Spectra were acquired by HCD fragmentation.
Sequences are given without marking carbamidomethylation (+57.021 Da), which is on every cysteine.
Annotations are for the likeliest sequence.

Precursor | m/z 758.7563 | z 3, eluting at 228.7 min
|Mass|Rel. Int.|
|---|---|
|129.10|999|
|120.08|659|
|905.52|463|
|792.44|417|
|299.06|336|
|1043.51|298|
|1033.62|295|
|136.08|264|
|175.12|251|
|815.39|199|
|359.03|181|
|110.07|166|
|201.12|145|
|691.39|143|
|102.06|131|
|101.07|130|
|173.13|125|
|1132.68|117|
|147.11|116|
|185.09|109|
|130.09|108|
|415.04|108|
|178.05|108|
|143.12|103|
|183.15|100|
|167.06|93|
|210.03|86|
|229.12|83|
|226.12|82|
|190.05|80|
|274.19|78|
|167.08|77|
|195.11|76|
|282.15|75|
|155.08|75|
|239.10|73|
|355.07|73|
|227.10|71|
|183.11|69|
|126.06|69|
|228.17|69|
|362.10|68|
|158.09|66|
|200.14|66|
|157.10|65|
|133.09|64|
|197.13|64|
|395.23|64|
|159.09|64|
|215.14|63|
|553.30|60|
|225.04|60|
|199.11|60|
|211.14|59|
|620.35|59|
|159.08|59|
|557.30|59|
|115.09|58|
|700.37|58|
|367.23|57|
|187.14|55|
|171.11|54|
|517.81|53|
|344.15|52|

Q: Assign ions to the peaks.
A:
ion	m/z
y(1)	175.12
y(5)	620.35
y(6)	691.39
y(7)	792.44
y(8)	905.52
y(9)	1033.62
y(10)	1132.68
b(2)	195.11
b(3)	282.15
b(4)	395.23
b(6)	553.30
b(7)	700.37
b(8)	815.39
b(10)	1043.51
y(1)-NH3	158.09
a(4)	367.23
int. DLD	344.15
imm. Q	101.07
imm. F	120.08

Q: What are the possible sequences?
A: PPSISAFDLDVVKLTAQFVAR
Probability correct: 99%

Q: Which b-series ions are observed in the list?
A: b2, b3, b4, b6, b7, b8 and b10.

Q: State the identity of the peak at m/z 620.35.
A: The peak at m/z 620.35 comes from y(5), that is, the last 5 residues (QFVAR), charge 1+.

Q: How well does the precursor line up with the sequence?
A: Using the theoretical m/z of 758.7546, one obtains an error of +2.2 ppm.

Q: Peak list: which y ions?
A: y1, y5, y6, y7, y8, y9 and y10.